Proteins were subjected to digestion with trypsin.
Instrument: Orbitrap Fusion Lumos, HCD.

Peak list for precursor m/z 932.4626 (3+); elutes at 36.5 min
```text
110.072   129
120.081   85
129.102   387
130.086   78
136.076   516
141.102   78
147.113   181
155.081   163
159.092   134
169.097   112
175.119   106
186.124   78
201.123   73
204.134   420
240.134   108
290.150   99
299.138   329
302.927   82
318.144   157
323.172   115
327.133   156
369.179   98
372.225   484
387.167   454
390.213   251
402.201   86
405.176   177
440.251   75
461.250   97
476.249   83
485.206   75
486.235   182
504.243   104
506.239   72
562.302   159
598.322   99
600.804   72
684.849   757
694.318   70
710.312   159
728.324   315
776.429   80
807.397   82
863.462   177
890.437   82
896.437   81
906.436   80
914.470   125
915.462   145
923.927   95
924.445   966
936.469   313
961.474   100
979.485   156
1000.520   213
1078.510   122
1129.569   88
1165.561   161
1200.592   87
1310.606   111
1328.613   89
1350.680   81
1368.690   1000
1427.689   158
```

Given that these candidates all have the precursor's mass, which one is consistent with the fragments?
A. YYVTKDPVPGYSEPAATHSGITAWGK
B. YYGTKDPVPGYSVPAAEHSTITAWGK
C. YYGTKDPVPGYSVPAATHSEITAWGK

B, YYGTKDPVPGYSVPAAEHSTITAWGK.

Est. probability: 0.99
Fragment ions: {"y1": 147.113, "y2": 204.134, "y3": 390.213, "y4": 461.250, "y5": 562.302, "y7": 776.429, "y8": 863.462, "y9": 1000.520, "y10": 1129.569, "y11": 1200.592, "y11 2+": 600.804, "y13": 1368.690, "y13 2+": 684.849, "y18 2+": 936.469, "b2": 327.133, "b4": 485.206, "b6": 728.324, "b8": 924.445, "b10": 1078.510, "b12": 1328.613, "b13": 1427.689, "y1-H2O": 129.102, "y1-NH3": 130.086, "y2-H2O": 186.124, "y13-H2O": 1350.680, "b6-H2O": 710.312, "b8-H2O": 906.436, "b12-H2O": 1310.606, "a2": 299.138, "internal PA-CO": 141.102, "internal PG": 155.081, "internal PA": 169.097, "internal PAA": 240.134, "internal PGY": 318.144, "internal PAAE": 369.179, "internal GTKD": 402.201, "internal PGYS": 405.176, "internal KDPV": 440.251, "internal PGYSV": 504.243, "internal PAAEH": 506.239, "imm(H)": 110.072, "imm(Y)": 136.076, "imm(W)": 159.092}